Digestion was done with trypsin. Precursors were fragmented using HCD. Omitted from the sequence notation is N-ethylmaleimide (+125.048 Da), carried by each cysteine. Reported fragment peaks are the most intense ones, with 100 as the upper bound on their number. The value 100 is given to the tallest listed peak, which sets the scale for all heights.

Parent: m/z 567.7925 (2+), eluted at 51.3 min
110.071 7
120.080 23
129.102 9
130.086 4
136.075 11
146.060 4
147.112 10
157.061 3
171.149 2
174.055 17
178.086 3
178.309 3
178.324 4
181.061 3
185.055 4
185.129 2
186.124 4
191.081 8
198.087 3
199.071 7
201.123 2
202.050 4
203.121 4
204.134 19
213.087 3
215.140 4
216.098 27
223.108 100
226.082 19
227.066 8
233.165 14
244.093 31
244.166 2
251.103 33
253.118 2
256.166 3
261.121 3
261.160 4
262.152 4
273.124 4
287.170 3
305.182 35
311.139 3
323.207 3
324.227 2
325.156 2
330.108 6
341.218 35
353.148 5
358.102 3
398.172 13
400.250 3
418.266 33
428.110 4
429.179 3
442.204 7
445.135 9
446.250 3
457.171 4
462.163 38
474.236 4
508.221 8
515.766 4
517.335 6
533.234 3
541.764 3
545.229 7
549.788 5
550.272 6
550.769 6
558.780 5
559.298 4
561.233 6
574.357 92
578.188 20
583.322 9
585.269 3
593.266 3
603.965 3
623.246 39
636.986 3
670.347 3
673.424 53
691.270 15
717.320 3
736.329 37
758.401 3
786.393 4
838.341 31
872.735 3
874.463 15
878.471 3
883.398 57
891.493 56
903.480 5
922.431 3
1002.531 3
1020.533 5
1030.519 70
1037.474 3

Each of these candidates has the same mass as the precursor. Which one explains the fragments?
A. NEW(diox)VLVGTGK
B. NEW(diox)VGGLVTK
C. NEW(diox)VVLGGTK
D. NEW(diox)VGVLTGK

D, NEW(diox)VGVLTGK. Compare the matched b and y ions: 11 for A, 10 for B, 10 for C and 14 for D.

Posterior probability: 0.90
Peaks accounted for: y1-H2O = 129.102; y1-NH3 = 130.086; y1 = 147.112; y2-H2O = 186.124; y2 = 204.134; a2 = 216.098; b2-H2O = 226.082; b2-NH3 = 227.066; b2 = 244.093; internal-VGV = 256.166; y3-H2O = 287.170; y3 = 305.182; y4 = 418.266; b3-NH3 = 445.135; y8++ = 446.250; b3 = 462.163; internal-W(diox)VGV = 474.236; y5 = 517.335; a4 = 533.234; b4 = 561.233; y6 = 574.357; y7 = 673.424; b6 = 717.320; y8-NH3 = 874.463; y8 = 891.493; y9-H2O = 1002.531; y9 = 1020.533